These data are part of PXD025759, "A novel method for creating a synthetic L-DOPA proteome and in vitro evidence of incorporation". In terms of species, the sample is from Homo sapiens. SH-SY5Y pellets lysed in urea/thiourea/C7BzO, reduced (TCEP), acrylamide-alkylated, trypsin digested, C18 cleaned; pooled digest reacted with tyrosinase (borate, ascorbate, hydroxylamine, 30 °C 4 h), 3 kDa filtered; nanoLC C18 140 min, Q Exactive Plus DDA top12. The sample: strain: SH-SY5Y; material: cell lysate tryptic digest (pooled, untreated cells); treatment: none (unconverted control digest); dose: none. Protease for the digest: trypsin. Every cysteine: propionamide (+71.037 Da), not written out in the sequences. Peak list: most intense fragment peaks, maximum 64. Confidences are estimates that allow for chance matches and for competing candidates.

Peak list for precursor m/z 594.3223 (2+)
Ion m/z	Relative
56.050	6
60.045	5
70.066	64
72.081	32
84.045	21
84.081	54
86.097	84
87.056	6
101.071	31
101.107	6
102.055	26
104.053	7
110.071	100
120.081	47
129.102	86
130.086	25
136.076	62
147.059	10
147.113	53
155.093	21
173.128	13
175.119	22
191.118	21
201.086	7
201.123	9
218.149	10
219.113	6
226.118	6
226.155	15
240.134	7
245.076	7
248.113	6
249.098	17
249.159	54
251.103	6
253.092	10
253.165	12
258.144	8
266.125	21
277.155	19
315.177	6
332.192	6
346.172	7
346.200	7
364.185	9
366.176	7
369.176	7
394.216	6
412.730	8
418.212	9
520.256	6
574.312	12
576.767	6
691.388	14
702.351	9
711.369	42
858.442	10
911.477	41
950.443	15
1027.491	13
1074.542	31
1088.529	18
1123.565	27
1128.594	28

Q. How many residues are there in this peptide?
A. It contains 9 residues.

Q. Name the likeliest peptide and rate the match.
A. LYSIHRPCK
ID confidence: 0.99
Other possibilities: nothing close

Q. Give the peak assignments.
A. 147.11 [y1+]; 418.21 [y3+]; 574.31 [y4+]; 711.37 [y5+]; 412.73 [y6++]; 911.48 [y7+]; 1074.54 [y8+]; 277.16 [b2+]; 364.19 [b3+]; 129.10 [y1-H2O+]; 130.09 [y1-NH3+]; 346.17 [b3-H2O+]; 249.16 [a2+]; 173.13 [internal SI-CO]; 201.12 [internal SI]; 251.10 [internal YS]; 60.05 [Imm-S]; 70.07 [Imm-P]; 84.08 [Imm-K-NH3]; 86.10 [Imm-L/I]; 101.11 [Imm-K]; 110.07 [Imm-H]; 136.08 [Imm-Y]

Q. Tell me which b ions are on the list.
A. b2 and b3.

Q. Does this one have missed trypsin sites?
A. No site was missed.

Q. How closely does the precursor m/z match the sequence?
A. Computed m/z 594.3213, giving +1.6 ppm error.